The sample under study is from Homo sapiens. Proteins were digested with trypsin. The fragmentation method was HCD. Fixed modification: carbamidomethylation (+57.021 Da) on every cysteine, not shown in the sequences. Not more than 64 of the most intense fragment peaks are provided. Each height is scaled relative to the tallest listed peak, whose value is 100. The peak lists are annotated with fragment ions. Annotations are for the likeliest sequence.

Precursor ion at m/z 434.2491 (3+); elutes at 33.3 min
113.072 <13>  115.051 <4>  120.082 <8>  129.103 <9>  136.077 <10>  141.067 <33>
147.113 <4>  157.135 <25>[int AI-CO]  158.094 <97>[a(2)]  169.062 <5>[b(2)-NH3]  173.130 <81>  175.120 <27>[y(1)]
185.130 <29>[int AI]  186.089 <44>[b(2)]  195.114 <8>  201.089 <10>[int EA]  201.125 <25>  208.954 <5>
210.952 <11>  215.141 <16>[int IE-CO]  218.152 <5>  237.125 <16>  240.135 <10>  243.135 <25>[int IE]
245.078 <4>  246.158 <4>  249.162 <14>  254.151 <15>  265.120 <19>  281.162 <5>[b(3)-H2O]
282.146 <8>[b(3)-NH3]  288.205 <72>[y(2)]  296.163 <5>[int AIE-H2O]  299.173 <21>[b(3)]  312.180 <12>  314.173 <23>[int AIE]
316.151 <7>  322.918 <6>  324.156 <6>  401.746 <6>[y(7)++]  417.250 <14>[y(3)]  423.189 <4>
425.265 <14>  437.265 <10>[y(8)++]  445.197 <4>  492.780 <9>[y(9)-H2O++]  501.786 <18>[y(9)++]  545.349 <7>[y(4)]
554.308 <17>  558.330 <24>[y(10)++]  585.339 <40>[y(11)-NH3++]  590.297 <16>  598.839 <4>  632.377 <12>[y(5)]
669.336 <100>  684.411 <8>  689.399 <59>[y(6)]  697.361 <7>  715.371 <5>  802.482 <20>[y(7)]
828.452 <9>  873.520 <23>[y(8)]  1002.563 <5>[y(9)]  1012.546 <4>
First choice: NAIEALGSKEIR [very strong]
Formula: C55H97N17O19
Precursor error: +8.3 ppm
Intensity explained: 56%
Bond coverage: 10 of 11
Protein: Protein FAM3B (FAM3B, P58499)
Protein positions: 169-180
Organism: Homo sapiens
Neutral mass: 1299.725 Da
Order taken from the database: N1-A2